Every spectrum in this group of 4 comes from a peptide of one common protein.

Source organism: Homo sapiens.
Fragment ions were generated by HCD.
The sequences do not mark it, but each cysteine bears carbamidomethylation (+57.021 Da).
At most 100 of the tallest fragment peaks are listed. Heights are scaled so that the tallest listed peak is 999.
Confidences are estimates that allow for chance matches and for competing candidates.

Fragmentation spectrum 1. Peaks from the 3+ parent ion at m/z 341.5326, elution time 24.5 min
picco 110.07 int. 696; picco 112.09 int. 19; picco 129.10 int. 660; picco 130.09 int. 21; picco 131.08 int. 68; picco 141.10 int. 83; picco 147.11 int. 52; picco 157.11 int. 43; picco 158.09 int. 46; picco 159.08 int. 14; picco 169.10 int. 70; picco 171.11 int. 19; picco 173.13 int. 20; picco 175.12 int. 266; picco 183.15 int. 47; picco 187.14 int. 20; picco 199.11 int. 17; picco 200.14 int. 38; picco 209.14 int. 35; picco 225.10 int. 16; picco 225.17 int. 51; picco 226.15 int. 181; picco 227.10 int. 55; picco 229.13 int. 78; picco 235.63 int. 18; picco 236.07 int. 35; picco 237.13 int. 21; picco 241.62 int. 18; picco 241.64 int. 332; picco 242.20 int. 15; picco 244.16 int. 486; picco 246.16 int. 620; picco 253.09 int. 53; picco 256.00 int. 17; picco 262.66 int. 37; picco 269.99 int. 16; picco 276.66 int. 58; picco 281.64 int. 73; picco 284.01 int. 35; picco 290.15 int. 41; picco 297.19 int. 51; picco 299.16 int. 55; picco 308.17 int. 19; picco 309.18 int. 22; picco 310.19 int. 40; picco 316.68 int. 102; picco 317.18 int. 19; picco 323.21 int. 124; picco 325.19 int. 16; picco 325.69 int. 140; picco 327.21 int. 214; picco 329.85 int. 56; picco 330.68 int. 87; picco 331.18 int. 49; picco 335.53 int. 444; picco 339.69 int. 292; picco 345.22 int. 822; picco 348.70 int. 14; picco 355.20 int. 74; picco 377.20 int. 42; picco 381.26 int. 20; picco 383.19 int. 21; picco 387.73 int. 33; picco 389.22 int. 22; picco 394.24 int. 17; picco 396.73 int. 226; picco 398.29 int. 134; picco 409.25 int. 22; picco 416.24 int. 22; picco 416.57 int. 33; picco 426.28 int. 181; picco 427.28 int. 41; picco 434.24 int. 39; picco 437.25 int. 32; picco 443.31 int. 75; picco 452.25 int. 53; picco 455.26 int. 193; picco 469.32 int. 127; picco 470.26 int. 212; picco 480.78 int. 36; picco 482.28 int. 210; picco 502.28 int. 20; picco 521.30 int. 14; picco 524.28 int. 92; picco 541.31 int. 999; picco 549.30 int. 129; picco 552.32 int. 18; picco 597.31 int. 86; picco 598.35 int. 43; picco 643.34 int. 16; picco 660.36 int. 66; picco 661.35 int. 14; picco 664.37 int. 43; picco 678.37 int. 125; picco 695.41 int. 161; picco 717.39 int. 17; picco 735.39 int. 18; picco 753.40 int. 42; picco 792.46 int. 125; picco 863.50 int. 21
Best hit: RIGVDHVAR
P(correct): 99%
Fragment ions: immonium H at 110.07, immonium R-NH3 at 112.09, y_1-H2O at 157.11, y_1-NH3 at 158.09, int(IG) at 171.11, y_1 at 175.12, int(HV-CO) at 209.14, int(DH-CO) at 225.10, y_2-NH3 at 229.13, int(HV) at 237.13, y_4^2 at 241.64, a_2 at 242.20, y_2 at 246.16, int(DH) at 253.09, y_5-H2O^2 at 290.15, y_5^2 at 299.16, int(HVA) at 308.17, b_3-NH3 at 310.19, b_3 at 327.21, b_6-H2O^2 at 330.68, precursor-H2O^3 at 335.53, b_6^2 at 339.69, y_3 at 345.22, y_7^2 at 377.20, b_7^2 at 389.22, a_4 at 398.29, b_4-NH3 at 409.25, b_4 at 426.28, y_4 at 482.28, b_5-NH3 at 524.28, b_5 at 541.31, y_5 at 597.31, b_6-H2O at 660.36, b_6 at 678.37, y_7-H2O at 735.39, y_7 at 753.40

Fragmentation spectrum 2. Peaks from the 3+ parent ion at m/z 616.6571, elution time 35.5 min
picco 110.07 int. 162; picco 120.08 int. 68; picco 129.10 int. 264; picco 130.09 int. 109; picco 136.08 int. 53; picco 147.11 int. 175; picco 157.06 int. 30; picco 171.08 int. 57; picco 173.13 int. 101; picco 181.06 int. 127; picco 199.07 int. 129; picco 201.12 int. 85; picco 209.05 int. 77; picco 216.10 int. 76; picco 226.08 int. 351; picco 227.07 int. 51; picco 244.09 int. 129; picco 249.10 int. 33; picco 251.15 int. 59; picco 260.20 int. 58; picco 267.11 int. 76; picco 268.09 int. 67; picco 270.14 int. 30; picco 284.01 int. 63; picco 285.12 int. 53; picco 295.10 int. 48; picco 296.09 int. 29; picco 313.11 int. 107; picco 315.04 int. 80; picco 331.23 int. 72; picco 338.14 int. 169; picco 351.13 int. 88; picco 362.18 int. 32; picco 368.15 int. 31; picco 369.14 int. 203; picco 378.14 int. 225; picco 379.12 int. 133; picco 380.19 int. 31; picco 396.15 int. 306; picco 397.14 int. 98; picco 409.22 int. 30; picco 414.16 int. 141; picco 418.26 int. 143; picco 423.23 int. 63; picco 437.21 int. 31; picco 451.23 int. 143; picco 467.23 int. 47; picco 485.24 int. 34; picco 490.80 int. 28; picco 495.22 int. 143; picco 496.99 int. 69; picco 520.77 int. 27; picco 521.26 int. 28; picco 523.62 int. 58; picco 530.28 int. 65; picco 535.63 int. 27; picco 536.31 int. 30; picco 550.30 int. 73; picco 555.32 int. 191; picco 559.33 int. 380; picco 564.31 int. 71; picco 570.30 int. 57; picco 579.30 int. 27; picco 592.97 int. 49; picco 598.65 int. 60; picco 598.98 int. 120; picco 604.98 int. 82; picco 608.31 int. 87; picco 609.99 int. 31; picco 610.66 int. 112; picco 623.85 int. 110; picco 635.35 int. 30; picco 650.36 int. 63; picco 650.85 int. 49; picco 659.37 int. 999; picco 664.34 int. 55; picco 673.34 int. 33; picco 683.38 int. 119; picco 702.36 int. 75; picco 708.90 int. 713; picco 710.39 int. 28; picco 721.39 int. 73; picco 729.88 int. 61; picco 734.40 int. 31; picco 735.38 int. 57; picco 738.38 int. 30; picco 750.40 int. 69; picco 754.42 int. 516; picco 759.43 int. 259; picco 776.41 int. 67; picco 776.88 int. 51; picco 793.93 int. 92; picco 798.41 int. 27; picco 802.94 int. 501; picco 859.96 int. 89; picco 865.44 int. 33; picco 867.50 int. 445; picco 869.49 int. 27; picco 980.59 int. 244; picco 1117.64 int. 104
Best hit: ENSTVAEHLIAQHSAIK
P(correct): 99%
Fragment ions: immonium H at 110.07, y_1-H2O at 129.10, y_1-NH3 at 130.09, y_1 at 147.11, y_4-NH3^2 at 201.12, a_2 at 216.10, b_2-H2O at 226.08, b_2-NH3 at 227.07, b_2 at 244.09, int(EH-H2O) at 249.10, int(HL) at 251.15, y_2 at 260.20, int(EH) at 267.11, b_3-H2O at 313.11, y_3 at 331.23, int(AEH) at 338.14, int(EHL-H2O) at 362.18, int(EHL) at 380.19, int(HSAI) at 409.22, b_4-H2O at 414.16, y_4 at 418.26, int(VAEH) at 437.21, int(AEHL) at 451.23, y_9^2 at 490.80, y_15^3 at 535.63, y_5 at 555.32, y_10^2 at 559.33, precursor-H2O^3 at 610.66, y_11^2 at 623.85, y_12-H2O^2 at 650.36, y_12-NH3^2 at 650.85, y_12^2 at 659.37, y_6 at 683.38, y_13^2 at 708.90, y_7 at 754.42, y_14^2 at 759.43, y_15-H2O^2 at 793.93, y_15^2 at 802.94, y_16^2 at 859.96, y_8 at 867.50, y_9 at 980.59, y_10 at 1117.64

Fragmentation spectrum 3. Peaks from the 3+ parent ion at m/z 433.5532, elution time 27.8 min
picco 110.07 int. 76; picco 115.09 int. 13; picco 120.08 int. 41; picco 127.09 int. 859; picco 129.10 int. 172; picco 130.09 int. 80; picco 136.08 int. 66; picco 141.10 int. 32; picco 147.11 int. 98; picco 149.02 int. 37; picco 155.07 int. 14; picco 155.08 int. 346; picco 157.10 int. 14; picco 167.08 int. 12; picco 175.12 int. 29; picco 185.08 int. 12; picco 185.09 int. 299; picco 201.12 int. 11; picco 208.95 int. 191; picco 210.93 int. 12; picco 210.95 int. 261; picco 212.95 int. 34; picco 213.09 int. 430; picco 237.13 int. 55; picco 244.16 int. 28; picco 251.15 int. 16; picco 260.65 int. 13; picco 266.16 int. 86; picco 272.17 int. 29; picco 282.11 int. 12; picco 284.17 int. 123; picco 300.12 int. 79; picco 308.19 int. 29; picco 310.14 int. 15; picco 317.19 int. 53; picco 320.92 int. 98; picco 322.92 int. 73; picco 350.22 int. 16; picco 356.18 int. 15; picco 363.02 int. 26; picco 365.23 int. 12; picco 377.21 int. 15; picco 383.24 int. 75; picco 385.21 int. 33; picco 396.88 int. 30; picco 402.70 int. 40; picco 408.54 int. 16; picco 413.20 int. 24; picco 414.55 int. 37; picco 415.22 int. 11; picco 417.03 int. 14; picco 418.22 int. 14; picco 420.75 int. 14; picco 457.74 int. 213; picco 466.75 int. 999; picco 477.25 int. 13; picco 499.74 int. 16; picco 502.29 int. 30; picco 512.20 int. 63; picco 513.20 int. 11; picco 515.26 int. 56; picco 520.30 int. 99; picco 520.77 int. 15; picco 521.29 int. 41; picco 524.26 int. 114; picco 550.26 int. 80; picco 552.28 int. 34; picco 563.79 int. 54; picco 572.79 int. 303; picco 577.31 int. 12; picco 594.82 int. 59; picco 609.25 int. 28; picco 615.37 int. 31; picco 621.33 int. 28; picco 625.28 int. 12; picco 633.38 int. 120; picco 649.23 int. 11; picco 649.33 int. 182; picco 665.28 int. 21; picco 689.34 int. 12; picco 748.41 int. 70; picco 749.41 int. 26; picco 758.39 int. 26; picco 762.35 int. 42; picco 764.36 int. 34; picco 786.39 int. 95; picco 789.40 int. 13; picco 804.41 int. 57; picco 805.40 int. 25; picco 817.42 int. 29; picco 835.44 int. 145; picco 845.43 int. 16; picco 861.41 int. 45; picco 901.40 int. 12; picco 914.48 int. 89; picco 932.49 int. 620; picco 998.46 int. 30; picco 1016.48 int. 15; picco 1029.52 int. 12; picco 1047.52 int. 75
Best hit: GPPDPSDIHVHK
P(correct): 99%
Fragment ions: immonium H at 110.07, a_2 at 127.09, y_1-H2O at 129.10, y_1-NH3 at 130.09, y_1 at 147.11, b_2 at 155.08, int(PS-CO) at 157.10, int(PS-H2O) at 167.08, int(PS) at 185.09, int(PD) at 213.09, int(HV) at 237.13, int(IH) at 251.15, y_4^2 at 260.65, y_2-H2O at 266.16, int(DPS-H2O) at 282.11, y_2 at 284.17, int(DPS) at 300.12, int(PPD) at 310.14, y_5^2 at 317.19, int(IHV) at 350.22, y_3-H2O at 365.23, y_3 at 383.24, int(PSDI) at 413.20, y_11^3 at 414.55, y_7^2 at 418.22, y_8-H2O^2 at 457.74, y_8^2 at 466.75, y_4-H2O at 502.29, int(PDPSD) at 512.20, y_9-H2O^2 at 515.26, y_4 at 520.30, y_9^2 at 524.26, int(PSDIH) at 550.26, y_10-H2O^2 at 563.79, y_10^2 at 572.79, int(PPDPSD) at 609.25, int(PDPSDI) at 625.28, y_5 at 633.38, int(PSDIHV) at 649.33, y_6 at 748.41, y_7-H2O at 817.42, y_7 at 835.44, y_8-H2O at 914.48, y_8 at 932.49, y_9-H2O at 1029.52, y_9 at 1047.52

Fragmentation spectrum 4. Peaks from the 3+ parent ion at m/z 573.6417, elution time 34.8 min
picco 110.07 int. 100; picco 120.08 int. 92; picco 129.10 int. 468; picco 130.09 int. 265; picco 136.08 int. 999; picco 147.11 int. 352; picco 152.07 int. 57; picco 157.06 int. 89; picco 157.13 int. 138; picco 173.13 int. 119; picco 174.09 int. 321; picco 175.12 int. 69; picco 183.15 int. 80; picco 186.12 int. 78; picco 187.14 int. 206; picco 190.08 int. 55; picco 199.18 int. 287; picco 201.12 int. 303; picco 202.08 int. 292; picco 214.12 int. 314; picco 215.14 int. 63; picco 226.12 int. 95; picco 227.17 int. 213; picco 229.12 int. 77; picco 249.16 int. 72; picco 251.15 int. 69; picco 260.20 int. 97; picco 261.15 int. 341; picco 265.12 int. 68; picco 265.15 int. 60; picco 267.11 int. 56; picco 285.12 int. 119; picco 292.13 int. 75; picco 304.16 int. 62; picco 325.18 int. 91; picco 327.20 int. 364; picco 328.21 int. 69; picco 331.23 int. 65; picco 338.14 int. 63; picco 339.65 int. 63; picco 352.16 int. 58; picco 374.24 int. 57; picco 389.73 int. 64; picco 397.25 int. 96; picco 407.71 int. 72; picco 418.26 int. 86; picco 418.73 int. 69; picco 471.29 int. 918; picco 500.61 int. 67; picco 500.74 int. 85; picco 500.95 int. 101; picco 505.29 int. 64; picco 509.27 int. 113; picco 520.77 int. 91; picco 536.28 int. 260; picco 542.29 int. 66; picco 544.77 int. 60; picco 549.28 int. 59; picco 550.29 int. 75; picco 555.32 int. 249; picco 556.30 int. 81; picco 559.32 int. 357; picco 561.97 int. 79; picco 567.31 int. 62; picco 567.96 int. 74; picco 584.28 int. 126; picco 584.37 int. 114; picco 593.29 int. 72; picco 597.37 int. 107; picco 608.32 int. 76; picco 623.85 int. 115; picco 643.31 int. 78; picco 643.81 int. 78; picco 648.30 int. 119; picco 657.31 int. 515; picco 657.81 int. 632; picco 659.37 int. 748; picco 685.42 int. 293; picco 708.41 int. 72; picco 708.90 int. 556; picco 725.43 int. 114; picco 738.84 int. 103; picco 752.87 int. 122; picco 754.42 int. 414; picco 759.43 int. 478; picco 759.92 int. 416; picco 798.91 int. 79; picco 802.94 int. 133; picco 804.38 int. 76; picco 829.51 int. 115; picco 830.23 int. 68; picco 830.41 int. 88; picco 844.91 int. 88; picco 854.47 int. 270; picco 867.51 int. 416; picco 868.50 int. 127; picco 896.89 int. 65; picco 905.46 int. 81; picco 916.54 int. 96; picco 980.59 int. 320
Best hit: NSTVAEHLIAQHSAIK
P(correct): 99%
Fragment ions: immonium H at 110.07, y_1-H2O at 129.10, y_1-NH3 at 130.09, y_1 at 147.11, a_2 at 174.09, y_4-NH3^2 at 201.12, b_2 at 202.08, y_2 at 260.20, b_3-H2O at 285.12, y_3 at 331.23, int(AEH) at 338.14, y_4 at 418.26, y_5 at 555.32, y_10^2 at 559.32, precursor-NH3^3 at 567.96, y_11^2 at 623.85, y_12^2 at 659.37, y_13^2 at 708.90, y_7 at 754.42, y_14^2 at 759.43, y_15^2 at 802.94, y_8 at 867.51, y_9 at 980.59

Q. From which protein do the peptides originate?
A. COP9 signalosome complex subunit 6 (COPS6, Q7L5N1).

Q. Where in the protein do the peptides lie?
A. GPPDPSDIHVHK (129-140), RIGVDHVAR (197-205), ENSTVAEHLIAQHSAIK (213-229), NSTVAEHLIAQHSAIK (214-229).

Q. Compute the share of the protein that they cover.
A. The coverage comes to 38 of 327 residues, or 12%.